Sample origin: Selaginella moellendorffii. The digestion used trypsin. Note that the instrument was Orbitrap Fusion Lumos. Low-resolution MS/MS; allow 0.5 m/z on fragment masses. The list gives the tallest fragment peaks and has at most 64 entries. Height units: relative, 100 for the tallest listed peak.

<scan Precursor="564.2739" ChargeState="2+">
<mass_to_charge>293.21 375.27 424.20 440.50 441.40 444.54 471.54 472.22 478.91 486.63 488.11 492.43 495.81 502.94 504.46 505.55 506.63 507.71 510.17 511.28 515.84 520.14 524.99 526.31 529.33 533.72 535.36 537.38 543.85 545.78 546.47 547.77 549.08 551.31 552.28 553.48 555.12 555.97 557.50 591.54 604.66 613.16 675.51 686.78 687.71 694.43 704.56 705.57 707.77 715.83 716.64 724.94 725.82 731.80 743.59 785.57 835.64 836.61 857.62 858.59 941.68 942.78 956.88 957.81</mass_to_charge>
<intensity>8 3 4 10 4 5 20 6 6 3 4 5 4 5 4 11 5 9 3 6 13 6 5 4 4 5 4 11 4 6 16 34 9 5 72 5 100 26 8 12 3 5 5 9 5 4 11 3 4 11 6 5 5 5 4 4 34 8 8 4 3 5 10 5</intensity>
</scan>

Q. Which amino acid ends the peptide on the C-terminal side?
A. That is arginine (R).

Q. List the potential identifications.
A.
  YEMLSELSR 0.98

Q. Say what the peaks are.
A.
* 293.21 = b2
* 424.20 = b3
* 504.46 = y4
* 537.38 = b4
* 555.12 = precursor-H2O^2
* 591.54 = y5
* 704.56 = y6
* 705.57 = y6+i
* 835.64 = y7
* 836.61 = y7+i

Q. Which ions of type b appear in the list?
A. b2, b3 and b4.

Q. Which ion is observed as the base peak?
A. The identity of the m/z 555.12 peak is precursor-H2O^2: the whole peptide after loss of water.

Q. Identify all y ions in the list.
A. y4, y5, y6 and y7.